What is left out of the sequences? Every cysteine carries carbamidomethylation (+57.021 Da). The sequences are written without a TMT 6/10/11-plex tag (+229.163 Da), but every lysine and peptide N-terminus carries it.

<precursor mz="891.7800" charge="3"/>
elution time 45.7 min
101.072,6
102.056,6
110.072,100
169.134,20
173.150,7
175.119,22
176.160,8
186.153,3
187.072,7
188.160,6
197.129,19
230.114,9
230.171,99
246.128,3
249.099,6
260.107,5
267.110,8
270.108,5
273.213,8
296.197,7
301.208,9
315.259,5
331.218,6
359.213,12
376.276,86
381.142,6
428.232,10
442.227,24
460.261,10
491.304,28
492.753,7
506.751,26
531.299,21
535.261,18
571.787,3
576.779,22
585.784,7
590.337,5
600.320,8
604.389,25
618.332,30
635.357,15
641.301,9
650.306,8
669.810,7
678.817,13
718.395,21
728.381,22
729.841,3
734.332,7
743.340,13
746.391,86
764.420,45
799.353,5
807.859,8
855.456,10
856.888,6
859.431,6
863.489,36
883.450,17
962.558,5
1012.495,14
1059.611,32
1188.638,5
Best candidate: ETASQHEGTEGEEPVVCLDK (confidence 0.99)
Mods: only the fixed ones
Monoisotopic mass: 2672.3005 Da
Precursor error: +6.6 ppm
Bond coverage: 19 of 19
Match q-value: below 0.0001
Measured neutral mass: 2672.318 Da
Peak annotations: 101.072 imm. Q; 102.056 imm. E; 110.072 imm. H; 169.134 int PV-CO; 187.072 int EG; 197.129 int PV; 230.171 tag ion; 249.099 int HE-H2O; 260.107 int VC; 267.110 int HE; 296.197 int PVV; 331.218 a1; 359.213 b1; 376.276 y1; 442.227 b6^2; 460.261 b2; 491.304 y2; 506.751 b7^2; 531.299 b3; 535.261 b8^2; 576.779 b9-H2O^2; 585.784 b9^2; 590.337 a4; 600.320 b4-H2O; 604.389 y3; 618.332 b4; 641.301 b10-H2O^2; 650.306 b10^2; 669.810 b11-H2O^2; 678.817 b11^2; 718.395 a5; 728.381 b5-H2O; 734.332 b12-H2O^2; 743.340 b12^2; 746.391 b5; 764.420 y4; 799.353 b13-NH3^2; 807.859 b13^2; 855.456 a6; 863.489 y5; 883.450 b6; 962.558 y6; 1012.495 b7; 1059.611 y7

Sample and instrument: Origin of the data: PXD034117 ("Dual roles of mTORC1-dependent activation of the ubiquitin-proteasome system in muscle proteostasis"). Sample: Mus musculus. Proteolysis was carried out with trypsin. The instrument used was Q Exactive HF.